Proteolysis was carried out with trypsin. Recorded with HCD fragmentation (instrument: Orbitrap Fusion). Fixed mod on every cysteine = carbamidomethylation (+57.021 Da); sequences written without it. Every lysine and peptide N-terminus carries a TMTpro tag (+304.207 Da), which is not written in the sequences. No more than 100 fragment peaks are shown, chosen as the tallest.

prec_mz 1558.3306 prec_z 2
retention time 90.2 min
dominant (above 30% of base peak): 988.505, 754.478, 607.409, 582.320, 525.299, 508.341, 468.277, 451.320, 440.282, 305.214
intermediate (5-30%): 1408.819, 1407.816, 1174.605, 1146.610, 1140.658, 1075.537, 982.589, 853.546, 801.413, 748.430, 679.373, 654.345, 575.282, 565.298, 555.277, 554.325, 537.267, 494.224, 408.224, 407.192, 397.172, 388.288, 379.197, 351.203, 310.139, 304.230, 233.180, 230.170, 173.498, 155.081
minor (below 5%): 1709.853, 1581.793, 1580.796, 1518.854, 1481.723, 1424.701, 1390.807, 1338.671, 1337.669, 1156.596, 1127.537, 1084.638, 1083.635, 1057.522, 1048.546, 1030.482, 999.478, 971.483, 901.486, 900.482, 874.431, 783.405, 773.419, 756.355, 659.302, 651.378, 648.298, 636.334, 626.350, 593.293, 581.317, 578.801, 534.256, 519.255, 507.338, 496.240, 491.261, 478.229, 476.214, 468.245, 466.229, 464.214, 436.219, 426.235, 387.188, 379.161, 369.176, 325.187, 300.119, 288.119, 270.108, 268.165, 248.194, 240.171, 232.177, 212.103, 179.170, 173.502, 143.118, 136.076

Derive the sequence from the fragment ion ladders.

Precursor neutral mass is 3114.647 Da (m/z 1558.3306, charge state 2+).

y ions in order from the C-terminus, measured from water plus a proton (19.018):
y1 451.320: +432.302 = K(+304.21)
y2 508.341: +57.021 = G
y3 607.409: +99.068 = V
y4 754.478: +147.069 = F
y5 853.546: +99.068 = V
y6 982.589: +129.043 = E
y7 1083.635: +101.046 = T
y8 1140.658: +57.023 = G
y(n) 1407.816: +267.158 = an unread stretch
From the end of the y ladder to the whole peptide (MH+): 1707.84 = an unread stretch

Series: b; read from: N-terminus; start: a proton (1.007):
b1 468.277: +467.270 = Y with the terminal +304.21
b2 525.299: +57.022 = G
b3 582.320: +57.021 = G
b4 679.373: +97.053 = P
b(n) 988.505: +309.132 = an unread stretch
b(n) 1075.537: +87.032 = S
b(n) 1174.605: +99.068 = V
b(n) 1337.669: +163.064 = Y
b(n) 1424.701: +87.032 = S
b(n) 1481.723: +57.022 = G
b(n) 1580.796: +99.073 = V

Given the precursor mass, the b ion at 1580.796 and the y ion at 1407.816 break bonds that are 128.05 apart: Q

Combined: YGGP[309.132]SVYSGVQ[267.158]GTEVFVGK. These steps give only the mass of each gap.

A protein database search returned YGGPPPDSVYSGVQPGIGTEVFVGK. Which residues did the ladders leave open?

309.132 = PPD (calculated 309.132)
267.158 = PGI (calculated 267.158)
The peptide's calculated mass is 3114.652 Da.

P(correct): 0.99
Assignments: 451.32 y1, 508.34 y2, 607.41 y3, 754.48 y4, 853.55 y5, 982.59 y6, 1083.64 y7, 1140.66 y8, 1407.82 y11, 468.28 b1, 525.30 b2, 582.32 b3, 679.37 b4, 988.51 b7, 1075.54 b8, 1174.61 b9, 1337.67 b10, 1424.70 b11, 1481.72 b12, 1580.80 b13, 1518.85 y12-NH3, 1057.52 b8-H2O, 1156.60 b9-H2O, 440.28 a1, 554.33 a3, 651.38 a4, 1146.61 a9, 155.08 int GP, 212.10 int GGP, 268.17 int PGI, 270.11 int GTE-H2O, 288.12 int GTE, 300.12 int PDS, 310.14 int PPD, 325.19 int VQP, 387.19 int GTEV, 397.17 int PPDS, 407.19 int PPPD, 426.24 int PGIGT, 494.22 int PPPDS, 496.24 int PPDSV, 555.28 int PGIGTE, 593.29 int PPPDSV, 659.30 int PPDSVY, 136.08 imm. Y, 305.21 tag ion, 1084.64 y7 M+1, 1338.67 b10 M+1, 1408.82 y11 M+1, 1581.79 b13 M+1